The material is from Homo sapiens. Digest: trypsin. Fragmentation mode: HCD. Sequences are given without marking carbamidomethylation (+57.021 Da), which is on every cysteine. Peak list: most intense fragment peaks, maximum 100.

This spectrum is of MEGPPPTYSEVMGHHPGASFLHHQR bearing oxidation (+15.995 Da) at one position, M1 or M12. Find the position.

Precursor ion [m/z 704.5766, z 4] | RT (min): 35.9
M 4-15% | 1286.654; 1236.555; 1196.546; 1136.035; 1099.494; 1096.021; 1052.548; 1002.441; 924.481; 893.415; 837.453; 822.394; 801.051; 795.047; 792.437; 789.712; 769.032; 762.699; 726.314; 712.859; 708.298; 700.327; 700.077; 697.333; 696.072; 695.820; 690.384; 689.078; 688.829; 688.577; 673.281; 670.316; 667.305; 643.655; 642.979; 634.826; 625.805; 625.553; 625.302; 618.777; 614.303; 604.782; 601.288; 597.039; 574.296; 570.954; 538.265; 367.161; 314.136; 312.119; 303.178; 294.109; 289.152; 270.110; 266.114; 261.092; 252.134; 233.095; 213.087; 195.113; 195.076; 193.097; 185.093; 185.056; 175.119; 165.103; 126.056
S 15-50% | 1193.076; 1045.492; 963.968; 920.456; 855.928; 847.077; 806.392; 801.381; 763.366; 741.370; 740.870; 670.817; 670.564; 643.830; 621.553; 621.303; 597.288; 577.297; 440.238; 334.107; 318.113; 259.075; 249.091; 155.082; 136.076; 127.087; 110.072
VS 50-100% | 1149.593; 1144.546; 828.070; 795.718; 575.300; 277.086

The answer is M1, corresponding to M(+15.99)EGPPPTYSEVMGHHPGASFLHHQR. For b2 at 277.086, y21+++ at 795.718 and y22+++ at 828.070, M1 gives a match and placement on M12 gives none.

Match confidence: 0.99
Ions assigned:
- imm H, 110.07
- internal-GP-CO, 127.09
- imm Y, 136.08
- internal-GP, 155.08
- y1, 175.12
- internal-PP, 195.11
- b2-CH4SO, 213.09
- a2, 249.09
- internal-GPP, 252.13
- b2-H2O, 259.08
- b3-CH4SO, 270.11
- b2, 277.09
- y4++, 289.15
- y2, 303.18
- b3, 334.11
- b4-CH4SO, 367.16
- y3, 440.24
- y15+++, 570.95
- y10++, 575.30
- y4, 577.30
- y22++++, 621.30
- y22++++ iso1, 621.55
- y11-H2O++, 634.83
- y17+++, 642.98
- y11++, 643.83
- prec-CH4SO++++, 688.58
- prec-CH4SO++++ iso1, 688.83
- prec-CH4SO++++ iso2, 689.08
- y5, 690.38
- y18+++, 697.33
- prec-H2O++++, 700.08
- prec-NH3++++, 700.33
- b7-H2O, 708.30
- b7, 726.31
- y13++, 740.87
- y13++ iso1, 741.37
- y20+++, 763.37
- y21+++, 795.72
- y14++, 806.39
- y22+++, 828.07
- y6, 837.45
- y23+++, 847.08
- y15++, 855.93
- y16++, 920.46
- y7, 924.48
- y17++, 963.97
- y18++, 1045.49
- y9, 1052.55
- y19++, 1096.02
- y20-NH3++, 1136.04
- y20++, 1144.55
- y10, 1149.59
- y21++, 1193.08
- y11, 1286.65